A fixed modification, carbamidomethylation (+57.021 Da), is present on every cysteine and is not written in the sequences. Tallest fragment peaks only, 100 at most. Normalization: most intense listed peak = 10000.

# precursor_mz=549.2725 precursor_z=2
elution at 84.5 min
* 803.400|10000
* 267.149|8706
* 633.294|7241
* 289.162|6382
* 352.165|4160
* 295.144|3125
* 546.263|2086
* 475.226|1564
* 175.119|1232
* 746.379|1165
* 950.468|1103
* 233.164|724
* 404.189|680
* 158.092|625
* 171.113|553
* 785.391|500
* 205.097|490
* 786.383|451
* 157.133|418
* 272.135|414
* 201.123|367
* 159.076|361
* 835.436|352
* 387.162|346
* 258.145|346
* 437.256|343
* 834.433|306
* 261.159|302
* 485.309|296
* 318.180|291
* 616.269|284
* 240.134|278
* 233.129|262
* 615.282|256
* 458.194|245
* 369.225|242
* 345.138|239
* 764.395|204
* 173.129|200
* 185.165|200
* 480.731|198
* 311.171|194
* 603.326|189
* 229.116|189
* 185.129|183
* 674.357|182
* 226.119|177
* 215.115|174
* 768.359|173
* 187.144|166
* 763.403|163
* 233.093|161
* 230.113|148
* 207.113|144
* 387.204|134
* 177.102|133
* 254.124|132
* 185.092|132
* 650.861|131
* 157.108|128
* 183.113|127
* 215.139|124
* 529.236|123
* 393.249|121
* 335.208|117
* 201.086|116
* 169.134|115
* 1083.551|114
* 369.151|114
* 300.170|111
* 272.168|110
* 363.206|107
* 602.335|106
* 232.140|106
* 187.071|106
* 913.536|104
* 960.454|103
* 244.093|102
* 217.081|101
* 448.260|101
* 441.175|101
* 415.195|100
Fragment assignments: y1+ +R 175.119, y2+ +G 232.140, y3+ +G 289.162, y4+ +D 404.189, y5+ +A 475.226, y6+ +A 546.263, y7+ +S 633.294, y8+ +L 746.379, y9+ +G 803.400, y10+ +F 950.468, b2+ +FF 295.144, b3+ +G 352.165, y1-H2O+ 157.108, y1-NH3+ 158.092, y2-NH3+ 215.115, y3-NH3+ 272.135, y4-NH3+ 387.162, y6-NH3+ 529.236, y7-H2O+ 615.282, y7-NH3+ 616.269, y9-H2O+ 785.391, a2+ 267.149, internal-SA 159.076, internal-GL 171.113, internal-LS-CO 173.129, internal-FG-CO 177.102, internal-LS-H2O 183.113, internal-AD 187.071, internal-LS 201.123, internal-FG 205.097, internal-SAA 230.113, internal-GLS-H2O 240.134, internal-ADG 244.093, internal-GLS 258.145, internal-FGL 318.180, internal-SAAD 345.138
Proposed sequence: FFGLSAADGGR
Estimated confidence: confident, 99%
Calculated mass: 1096.5302 Da; Error: +0.3 ppm; Matched intensity: 86%; Cleavages seen: 10 of 10; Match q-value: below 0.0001; Source protein: DNA polymerase III, delta prime subunit, putative (SPO2741, Q5LPV8); Organism: Ruegeria pomeroyi; Neutral mass: 1096.530 Da

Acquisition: Organisms in this study: Alteromonas macleodii and Ruegeria pomeroyi DSS-3. Digest: trypsin. Note that the instrument was Orbitrap Fusion.